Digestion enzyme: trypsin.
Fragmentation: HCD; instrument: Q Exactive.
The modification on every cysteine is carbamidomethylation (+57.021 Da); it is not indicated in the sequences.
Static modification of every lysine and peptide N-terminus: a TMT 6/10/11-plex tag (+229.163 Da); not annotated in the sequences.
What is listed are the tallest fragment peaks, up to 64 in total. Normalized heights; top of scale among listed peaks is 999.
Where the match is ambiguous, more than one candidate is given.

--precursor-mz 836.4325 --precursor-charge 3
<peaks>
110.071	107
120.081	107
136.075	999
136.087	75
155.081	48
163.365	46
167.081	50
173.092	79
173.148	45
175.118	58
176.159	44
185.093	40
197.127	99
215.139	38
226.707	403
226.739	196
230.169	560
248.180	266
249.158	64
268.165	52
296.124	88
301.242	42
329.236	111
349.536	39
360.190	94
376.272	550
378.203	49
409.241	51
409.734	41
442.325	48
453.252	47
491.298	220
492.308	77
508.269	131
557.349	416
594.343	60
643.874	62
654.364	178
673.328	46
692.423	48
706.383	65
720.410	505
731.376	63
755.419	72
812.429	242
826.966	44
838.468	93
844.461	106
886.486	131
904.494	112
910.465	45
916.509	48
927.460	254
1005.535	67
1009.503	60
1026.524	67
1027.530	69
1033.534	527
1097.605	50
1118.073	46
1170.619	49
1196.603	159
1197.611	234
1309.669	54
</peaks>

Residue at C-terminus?
The residue is lysine (K).

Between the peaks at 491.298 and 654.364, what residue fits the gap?
The peaks are 163.066 apart, matching tyrosine (Y) with residue mass 163.063.

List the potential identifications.
VLDYPSEYITAVDGTYDK
Estimated probability: 99%

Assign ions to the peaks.
Imm-Y at 136.075, internal-TA-H2O at 155.081, internal-PS-H2O at 167.081, internal-TA at 173.092, internal-PS at 185.093, internal-IT-H2O at 197.127, internal-IT at 215.139, cleaved tag at 230.169, a1+ at 301.242, b1+ at 329.236, y1+ at 376.272, y4++ at 378.203, b2+ at 442.325, y2+ at 491.298, y2+ isotope at 492.308, b3+ at 557.349, y3+ at 654.364, a4+ at 692.423, b4+ at 720.410, y4+ at 755.419, y5+ at 812.429, b6-H2O+ at 886.486, b6+ at 904.494, y6+ at 927.460, a7+ at 1005.535, y7-NH3+ at 1009.503, y7+ at 1026.524, y7+ isotope at 1027.530, b7+ at 1033.534, b8+ at 1196.603, b8+ isotope at 1197.611, b9+ at 1309.669